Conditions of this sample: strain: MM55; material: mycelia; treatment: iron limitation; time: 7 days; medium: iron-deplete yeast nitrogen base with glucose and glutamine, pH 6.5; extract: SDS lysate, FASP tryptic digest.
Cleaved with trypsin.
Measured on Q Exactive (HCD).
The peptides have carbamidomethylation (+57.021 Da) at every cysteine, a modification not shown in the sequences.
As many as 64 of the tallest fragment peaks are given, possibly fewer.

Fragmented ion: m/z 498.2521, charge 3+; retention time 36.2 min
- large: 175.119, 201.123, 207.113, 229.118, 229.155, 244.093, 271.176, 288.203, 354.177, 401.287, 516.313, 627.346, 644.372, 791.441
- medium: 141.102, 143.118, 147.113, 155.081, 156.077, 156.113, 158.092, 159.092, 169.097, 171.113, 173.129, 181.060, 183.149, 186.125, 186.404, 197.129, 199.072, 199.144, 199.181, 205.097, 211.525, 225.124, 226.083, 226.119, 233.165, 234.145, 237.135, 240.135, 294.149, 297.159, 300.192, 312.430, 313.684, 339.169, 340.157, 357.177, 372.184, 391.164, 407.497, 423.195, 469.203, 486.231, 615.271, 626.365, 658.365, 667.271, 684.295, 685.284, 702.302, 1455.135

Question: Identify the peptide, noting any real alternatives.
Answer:
1. GGKENESFQDLLR (confidence 99%)

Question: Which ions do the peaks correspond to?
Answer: 158.092 = y1-NH3; 175.119 = y1; 186.125 = int. GK; 201.123 = int. DL-CO; 226.083 = int. EN-H2O; 226.119 = b3-NH3; 229.118 = int. DL; 244.093 = int. EN; 271.176 = y2-NH3; 288.203 = y2; 313.684 = y5-H2O^2; 354.177 = b4-H2O; 357.177 = int. QDL; 372.184 = b4; 391.164 = int. FQD; 401.287 = y3; 469.203 = b5-NH3; 486.231 = b5; 516.313 = y4; 615.271 = b6; 626.365 = y5-H2O; 627.346 = y5-NH3; 644.372 = y5; 684.295 = b7-H2O; 685.284 = b7-NH3; 702.302 = b7; 791.441 = y6